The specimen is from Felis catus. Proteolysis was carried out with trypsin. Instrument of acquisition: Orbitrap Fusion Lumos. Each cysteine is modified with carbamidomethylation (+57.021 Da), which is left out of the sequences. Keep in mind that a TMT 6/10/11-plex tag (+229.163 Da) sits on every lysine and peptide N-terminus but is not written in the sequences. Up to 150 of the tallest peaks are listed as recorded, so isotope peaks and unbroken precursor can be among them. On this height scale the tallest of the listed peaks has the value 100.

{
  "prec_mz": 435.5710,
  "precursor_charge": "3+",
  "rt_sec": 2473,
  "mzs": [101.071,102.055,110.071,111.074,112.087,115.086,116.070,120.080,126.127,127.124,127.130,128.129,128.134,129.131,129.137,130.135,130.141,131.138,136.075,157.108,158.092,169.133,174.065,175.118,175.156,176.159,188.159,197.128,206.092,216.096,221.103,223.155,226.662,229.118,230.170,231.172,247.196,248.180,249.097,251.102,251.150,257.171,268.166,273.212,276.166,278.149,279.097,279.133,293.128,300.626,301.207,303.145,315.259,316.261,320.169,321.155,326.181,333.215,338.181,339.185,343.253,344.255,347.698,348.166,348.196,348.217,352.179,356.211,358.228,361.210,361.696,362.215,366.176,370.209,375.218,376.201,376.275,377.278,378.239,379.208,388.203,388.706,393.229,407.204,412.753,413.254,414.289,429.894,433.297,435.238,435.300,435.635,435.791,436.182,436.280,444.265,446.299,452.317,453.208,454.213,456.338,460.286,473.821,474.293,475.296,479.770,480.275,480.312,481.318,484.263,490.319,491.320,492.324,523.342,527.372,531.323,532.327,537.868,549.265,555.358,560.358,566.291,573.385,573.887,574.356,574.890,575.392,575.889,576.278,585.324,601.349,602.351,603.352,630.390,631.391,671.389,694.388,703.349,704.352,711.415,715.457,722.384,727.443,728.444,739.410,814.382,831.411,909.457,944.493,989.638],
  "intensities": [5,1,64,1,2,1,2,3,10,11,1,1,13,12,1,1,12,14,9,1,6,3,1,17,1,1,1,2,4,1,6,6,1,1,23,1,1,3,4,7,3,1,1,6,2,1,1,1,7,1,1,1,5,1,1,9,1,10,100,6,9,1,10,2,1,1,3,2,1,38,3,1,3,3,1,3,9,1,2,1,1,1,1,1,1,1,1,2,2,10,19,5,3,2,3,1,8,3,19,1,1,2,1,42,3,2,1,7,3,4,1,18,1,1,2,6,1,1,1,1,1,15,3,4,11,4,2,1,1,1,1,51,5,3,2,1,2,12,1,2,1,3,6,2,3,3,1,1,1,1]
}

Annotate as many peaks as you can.
175.12,y1
338.18,y2
453.21,y3
566.29,y4
703.35,y5
352.18,y5++
831.41,y6
944.49,y7
361.21,b1
474.29,b2
602.35,b3
739.41,b4
370.21,b4++
484.26,b6++
157.11,y1-H2O
158.09,y1-NH3
320.17,y2-H2O
321.16,y2-NH3
549.27,y4-NH3
814.38,y6-NH3
407.20,y6-H2O++
585.32,b3-NH3
722.38,b4-NH3
361.70,b4-NH3++
333.22,a1
446.30,a2
574.36,a3
711.42,a4
429.89,p-NH3+++
223.16,HI-CO internal
229.12,ID internal
251.10,DY-CO internal
251.15,HI internal
279.10,DY internal
366.18,HID internal
379.21,LQH internal
101.07,immonium Q
110.07,immonium H
112.09,immonium R-NH3
136.08,immonium Y
230.17,cleaved tag
126.13,reporter ion
127.12,reporter ion
127.13,reporter ion
128.13,reporter ion
128.13,reporter ion
129.13,reporter ion
129.14,reporter ion
130.14,reporter ion
130.14,reporter ion
131.14,reporter ion
111.07,immonium H isotope
231.17,cleaved tag isotope
339.19,y2 isotope
362.22,b1 isotope
454.21,y3 isotope
475.30,b2 isotope
603.35,b3 isotope
704.35,y5 isotope

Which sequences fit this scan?
#1 MLQHIDYR (prob. 0.99)

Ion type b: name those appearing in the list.
b1, b2, b3, b4 and b6.

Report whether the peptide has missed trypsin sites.
There are none.

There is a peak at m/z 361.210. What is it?
That's b1 at m/z 361.210, in other words the first residue (M), charge 1+.

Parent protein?
Small nuclear ribonucleoprotein-associated protein (SNRPB, A0ABI7YX08), residues 9 to 16; the same sequence is also encoded elsewhere (other genes: 1).